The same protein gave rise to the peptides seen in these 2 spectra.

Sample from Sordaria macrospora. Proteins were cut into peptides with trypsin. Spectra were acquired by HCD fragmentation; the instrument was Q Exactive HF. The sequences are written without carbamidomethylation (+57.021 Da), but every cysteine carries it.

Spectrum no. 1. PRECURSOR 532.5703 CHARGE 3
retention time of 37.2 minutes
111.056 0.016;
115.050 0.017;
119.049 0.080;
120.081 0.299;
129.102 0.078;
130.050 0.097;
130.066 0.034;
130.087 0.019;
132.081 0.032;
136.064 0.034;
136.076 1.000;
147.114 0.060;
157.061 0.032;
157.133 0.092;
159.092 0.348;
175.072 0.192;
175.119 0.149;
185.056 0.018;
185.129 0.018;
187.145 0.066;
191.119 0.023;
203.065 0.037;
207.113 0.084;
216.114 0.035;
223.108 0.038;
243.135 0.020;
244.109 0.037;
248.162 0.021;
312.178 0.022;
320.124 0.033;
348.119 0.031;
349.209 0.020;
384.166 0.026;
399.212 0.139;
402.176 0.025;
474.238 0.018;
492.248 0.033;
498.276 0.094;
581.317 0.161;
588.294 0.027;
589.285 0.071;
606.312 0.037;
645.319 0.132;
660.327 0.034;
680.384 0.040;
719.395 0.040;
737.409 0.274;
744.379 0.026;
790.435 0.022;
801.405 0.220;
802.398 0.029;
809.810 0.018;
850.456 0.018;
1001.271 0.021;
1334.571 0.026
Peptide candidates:
* DSYADGWGVM[Oxidation]VSHR 99%
Assigned peaks: 136.076 immonium Y, 159.092 immonium W, 175.072 a2, 175.119 y1, 185.056 b2-H2O, 203.065 b2, 216.114 int GW-CO, 244.109 int GW, 312.178 y2, 348.119 b3-H2O, 399.212 y3, 498.276 y4, 581.317 y5-CH4SO, 645.319 y5, 680.384 y6-CH4SO, 737.409 y7-CH4SO, 744.379 y6, 801.405 y7
Probably co-isolated: TDKFPAFAIQETTK (3+), giving 147.114 y1, 248.162 y2, 349.209 y3, 492.248 b4, 606.312 y5, 719.395 y6, 790.435 y7

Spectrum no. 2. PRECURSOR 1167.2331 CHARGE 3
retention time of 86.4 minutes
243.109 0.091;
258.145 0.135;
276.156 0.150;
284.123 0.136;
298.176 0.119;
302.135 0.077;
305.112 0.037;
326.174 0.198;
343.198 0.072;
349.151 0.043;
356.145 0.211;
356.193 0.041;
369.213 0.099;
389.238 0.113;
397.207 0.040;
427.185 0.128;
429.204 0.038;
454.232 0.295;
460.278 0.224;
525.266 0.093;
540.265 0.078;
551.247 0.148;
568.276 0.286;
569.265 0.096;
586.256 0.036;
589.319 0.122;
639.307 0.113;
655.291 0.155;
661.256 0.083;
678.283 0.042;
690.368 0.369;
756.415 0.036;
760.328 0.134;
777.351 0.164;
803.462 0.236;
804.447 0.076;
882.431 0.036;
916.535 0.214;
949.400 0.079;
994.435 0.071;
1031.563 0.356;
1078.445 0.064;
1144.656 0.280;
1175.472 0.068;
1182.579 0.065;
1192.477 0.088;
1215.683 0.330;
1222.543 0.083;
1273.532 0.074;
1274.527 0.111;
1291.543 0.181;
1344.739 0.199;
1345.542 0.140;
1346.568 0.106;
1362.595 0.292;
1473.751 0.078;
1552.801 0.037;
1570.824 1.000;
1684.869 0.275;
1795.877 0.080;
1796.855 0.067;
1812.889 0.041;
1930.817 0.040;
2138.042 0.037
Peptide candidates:
* YGQSAGNVGDEGGVAPDIQNPEEALDLITEAIEK 99%
Assigned peaks: 243.109 int QN, 258.145 y2-H2O, 276.156 y2, 284.123 int APD, 302.135 int TEA, 349.151 b3, 356.145 int PEE, 356.193 int IQN, 389.238 y3, 397.207 int APDI, 427.185 int PEEA, 454.232 int PDIQ, 460.278 y4, 540.265 int PEEAL, 568.276 int PDIQN, 589.319 y5, 655.291 int PEEALD, 661.256 b7-NH3, 678.283 b7, 690.368 y6, 760.328 b8-NH3, 777.351 b8, 803.462 y7, 916.535 y8, 949.400 b10, 1031.563 y9, 1078.445 b11, 1144.656 y10, 1175.472 b13-NH3, 1192.477 b13, 1215.683 y11, 1273.532 b14-H2O, 1274.527 b14-NH3, 1291.543 b14, 1344.739 y12, 1362.595 b15, 1473.751 y13, 1552.801 y14-H2O, 1570.824 y14, 1684.869 y15, 1795.877 y16-NH3

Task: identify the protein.
Enolase (SMACR_00379, A0A8S8ZQ61).

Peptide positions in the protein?
YGQSAGNVGDEGGVAPDIQNPEEALDLITEAIEK (201-234), DSYADGWGVMVSHR (363-376).

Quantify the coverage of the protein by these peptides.
Coverage = 48/438 residues = 11%.